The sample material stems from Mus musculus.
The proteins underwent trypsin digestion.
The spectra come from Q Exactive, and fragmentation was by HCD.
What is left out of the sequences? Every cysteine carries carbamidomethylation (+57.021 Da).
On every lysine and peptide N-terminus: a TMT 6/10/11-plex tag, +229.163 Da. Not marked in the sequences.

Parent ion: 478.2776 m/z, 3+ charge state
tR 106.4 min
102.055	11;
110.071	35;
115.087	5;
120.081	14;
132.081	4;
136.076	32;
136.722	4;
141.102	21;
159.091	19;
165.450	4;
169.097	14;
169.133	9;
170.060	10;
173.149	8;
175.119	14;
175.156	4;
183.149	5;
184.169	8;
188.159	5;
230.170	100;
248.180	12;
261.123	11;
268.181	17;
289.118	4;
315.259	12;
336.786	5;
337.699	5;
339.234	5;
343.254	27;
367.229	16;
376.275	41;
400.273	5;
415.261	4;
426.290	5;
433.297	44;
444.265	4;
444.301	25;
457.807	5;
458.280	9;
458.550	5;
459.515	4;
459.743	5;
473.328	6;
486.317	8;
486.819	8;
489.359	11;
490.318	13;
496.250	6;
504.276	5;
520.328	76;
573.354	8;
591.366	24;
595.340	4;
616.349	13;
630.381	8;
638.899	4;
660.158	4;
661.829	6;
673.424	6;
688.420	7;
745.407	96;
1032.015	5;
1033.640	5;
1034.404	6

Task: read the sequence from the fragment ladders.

The precursor m/z of 478.2776 at charge 3+ translates to a neutral mass of 1431.811 Da.

y-ion series, C-terminus onward, starting at 19.018 (water plus a proton):
y1 376.275: +357.257 = K(+229.16)
y2 433.297: +57.022 = G
y3 520.328: +87.031 = S
y4 591.366: +71.038 = A
y5 688.420: +97.054 = P
Step from the final y ion to the whole peptide (MH+): 744.40 = unidentified residues

b ladder, read from the N-terminal end, beginning with a proton (1.007):
b1 343.254: +342.247 = L/I with the terminal +229.16
b2 444.301: +101.047 = T
b3 630.381: +186.080 = W
b4 745.407: +115.026 = D

Record: peptide LTWDPASGK, matched; mass 1431.813 Da, calculated. The masses do not tell L from I, so that choice is not read from the ladders.

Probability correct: 99%
Identified fragments:
int. PA-CO 141.102
W immonium 159.091
int. PA 169.097
intact tag 230.170
a1 315.259
b1 343.254
y1 376.275
b2-H2O 426.290
y2 433.297
b2 444.301
y3 520.328
y4-H2O 573.354
y4 591.366
b3 630.381
y5 688.420
b4 745.407